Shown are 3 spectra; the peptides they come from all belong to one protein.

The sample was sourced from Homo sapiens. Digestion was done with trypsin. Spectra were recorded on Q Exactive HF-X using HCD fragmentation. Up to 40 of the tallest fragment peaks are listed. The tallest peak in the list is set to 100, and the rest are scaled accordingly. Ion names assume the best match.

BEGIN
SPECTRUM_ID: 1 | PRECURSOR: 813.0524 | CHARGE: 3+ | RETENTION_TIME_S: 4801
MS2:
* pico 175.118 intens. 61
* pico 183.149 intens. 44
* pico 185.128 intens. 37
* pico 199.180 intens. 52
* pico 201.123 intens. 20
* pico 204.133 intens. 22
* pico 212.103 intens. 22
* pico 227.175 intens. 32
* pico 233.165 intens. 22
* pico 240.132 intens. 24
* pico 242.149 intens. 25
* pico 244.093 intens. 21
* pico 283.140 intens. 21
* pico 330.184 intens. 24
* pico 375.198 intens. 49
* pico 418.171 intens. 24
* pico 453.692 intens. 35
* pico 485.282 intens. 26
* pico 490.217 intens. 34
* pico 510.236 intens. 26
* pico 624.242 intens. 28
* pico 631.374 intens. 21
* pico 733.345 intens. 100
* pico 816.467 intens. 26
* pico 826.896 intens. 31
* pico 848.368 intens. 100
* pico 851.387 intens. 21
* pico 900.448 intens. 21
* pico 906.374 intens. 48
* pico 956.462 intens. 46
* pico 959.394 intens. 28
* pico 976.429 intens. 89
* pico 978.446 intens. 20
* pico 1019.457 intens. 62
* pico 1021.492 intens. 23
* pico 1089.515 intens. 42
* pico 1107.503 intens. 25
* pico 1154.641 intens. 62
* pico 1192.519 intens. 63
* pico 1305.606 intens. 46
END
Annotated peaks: 733.35 y7; 848.37 y8; 976.43 y9; 1192.52 y11; 1019.46 b9; 175.12 y1; 199.18 internal-II-CO; 375.20 y3; 906.37 b8; 1305.61 y12; 1089.52 y10; 185.13 internal-AI; 227.18 internal-II; 624.24 b5; 242.15 internal-IQ; 330.18 internal-ILC; 212.10 internal-NP; 244.09 internal-QD; 283.14 internal-PNA
Possible peptides:
* AYM[Oxidation]QNPNAIILCIQDGSVDAER - very strong, 99%

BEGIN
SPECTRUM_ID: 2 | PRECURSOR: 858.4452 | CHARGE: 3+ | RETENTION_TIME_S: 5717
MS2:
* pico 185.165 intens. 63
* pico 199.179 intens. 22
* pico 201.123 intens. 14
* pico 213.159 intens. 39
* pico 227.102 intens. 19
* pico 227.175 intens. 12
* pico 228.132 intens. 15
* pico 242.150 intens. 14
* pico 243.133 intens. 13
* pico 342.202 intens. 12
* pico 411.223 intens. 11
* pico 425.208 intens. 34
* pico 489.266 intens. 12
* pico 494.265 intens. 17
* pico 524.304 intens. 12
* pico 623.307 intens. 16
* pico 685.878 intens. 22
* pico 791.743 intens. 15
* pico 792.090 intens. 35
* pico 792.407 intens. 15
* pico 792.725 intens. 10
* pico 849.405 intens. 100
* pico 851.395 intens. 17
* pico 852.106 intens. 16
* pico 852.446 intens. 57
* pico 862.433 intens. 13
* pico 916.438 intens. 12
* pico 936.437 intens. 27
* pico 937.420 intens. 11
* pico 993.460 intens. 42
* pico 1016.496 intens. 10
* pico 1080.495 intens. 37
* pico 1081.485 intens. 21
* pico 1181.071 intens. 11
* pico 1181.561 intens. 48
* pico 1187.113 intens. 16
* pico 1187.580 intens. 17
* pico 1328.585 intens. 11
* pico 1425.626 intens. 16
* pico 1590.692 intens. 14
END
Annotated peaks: 849.41 y7; 185.17 a2; 852.45 p-H2O³⁺; 1181.56 y11; 993.46 y9; 213.16 b2; 1080.50 y10; 425.21 y7²⁺; 936.44 y8; 199.18 internal-LL-CO; 227.10 internal-PE; 494.27 y4; 851.40 y15-NH3²⁺; 623.31 y5; 201.12 internal-SL; 1590.69 y14; 524.30 b5-H2O; 227.18 internal-LL; 916.44 y16²⁺; 342.20 b3; 1181.07 y21²⁺; 1328.59 y12; 411.22 b4-H2O; 1016.50 y18²⁺
Possible peptides:
* IVESLSLLKDFFTSGSPEETAFR - very strong, 99%

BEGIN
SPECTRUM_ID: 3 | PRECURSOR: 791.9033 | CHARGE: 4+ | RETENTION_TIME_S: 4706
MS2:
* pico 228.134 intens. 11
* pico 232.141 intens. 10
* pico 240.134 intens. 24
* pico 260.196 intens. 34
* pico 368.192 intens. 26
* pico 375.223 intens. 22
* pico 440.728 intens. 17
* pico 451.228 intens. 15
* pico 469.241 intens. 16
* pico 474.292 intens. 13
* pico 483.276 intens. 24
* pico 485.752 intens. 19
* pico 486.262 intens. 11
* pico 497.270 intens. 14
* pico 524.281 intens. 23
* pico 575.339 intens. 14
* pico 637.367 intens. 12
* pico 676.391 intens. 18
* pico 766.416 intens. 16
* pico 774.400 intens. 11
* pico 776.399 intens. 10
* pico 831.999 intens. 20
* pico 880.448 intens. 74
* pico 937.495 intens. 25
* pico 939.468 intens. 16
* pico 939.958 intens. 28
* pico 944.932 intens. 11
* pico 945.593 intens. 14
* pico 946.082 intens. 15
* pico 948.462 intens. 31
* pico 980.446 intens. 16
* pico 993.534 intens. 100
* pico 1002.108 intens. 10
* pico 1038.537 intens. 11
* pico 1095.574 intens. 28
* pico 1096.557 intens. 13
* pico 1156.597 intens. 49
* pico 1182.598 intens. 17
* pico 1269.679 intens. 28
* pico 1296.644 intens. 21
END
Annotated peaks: 993.53 b9; 880.45 b8; 1156.60 b10; 260.20 y2; 948.46 y18²⁺; 939.96 y18-NH3²⁺; 1269.68 b11; 1095.57 y10; 368.19 internal-PAAQ; 937.50 y8; 240.13 internal-PAA; 524.28 b5; 375.22 y3; 1296.64 y12; 676.39 y6; 440.73 b8²⁺; 1182.60 y11; 469.24 internal-PAAQT; 766.42 b7; 939.47 y18-H2O²⁺; 497.27 b9²⁺; 575.34 y5; 474.29 y4; 637.37 b6; 1038.54 y9; 228.13 internal-NI
Possible peptides:
* VSTHVIENIYLPAAQTMNSGTFNTTVDIK - very strong, 99%

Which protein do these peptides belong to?
Dynamin-like GTPase OPA1, mitochondrial (OPA1, O60313).

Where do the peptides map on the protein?
IVESLSLLKDFFTSGSPEETAFR (172-194), AYMQNPNAIILCIQDGSVDAER (424-445), VSTHVIENIYLPAAQTMNSGTFNTTVDIK (628-656).

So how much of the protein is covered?
74 of 960 residues, which is 8%.